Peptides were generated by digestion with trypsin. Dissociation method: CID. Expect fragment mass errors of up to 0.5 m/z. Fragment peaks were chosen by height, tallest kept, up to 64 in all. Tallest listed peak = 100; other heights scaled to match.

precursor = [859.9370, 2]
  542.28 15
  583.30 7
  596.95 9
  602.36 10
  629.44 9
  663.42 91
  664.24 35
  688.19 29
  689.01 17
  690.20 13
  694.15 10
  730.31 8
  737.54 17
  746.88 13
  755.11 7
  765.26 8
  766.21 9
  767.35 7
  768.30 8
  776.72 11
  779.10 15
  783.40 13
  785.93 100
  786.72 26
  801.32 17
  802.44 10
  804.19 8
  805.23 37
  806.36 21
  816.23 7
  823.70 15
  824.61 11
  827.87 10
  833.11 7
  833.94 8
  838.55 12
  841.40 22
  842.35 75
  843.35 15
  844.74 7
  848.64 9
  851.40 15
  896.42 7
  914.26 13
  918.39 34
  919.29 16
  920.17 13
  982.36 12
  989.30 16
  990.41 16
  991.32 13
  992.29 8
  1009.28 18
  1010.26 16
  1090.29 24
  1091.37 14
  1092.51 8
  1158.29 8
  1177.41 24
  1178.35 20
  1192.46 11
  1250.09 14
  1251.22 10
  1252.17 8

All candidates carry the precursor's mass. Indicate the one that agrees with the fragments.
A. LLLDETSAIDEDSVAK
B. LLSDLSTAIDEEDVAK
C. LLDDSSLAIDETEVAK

Option: B; peptide: LLSDLSTAIDEEDVAK. The number of matched b and y ions is 3 for A, 13 for B and 2 for C.

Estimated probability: 99%
Matched peaks:
m/z 542.28: b5
m/z 690.20: y6
m/z 730.31: b7
m/z 746.88: y14^2
m/z 783.40: b8-H2O
m/z 801.32: b8
m/z 802.44: b8 13C
m/z 805.23: y7
m/z 806.36: y7 13C
m/z 896.42: b9-H2O
m/z 918.39: y8
m/z 919.29: y8 13C
m/z 989.30: y9
m/z 1090.29: y10
m/z 1091.37: y10 13C
m/z 1177.41: y11
m/z 1178.35: y11 13C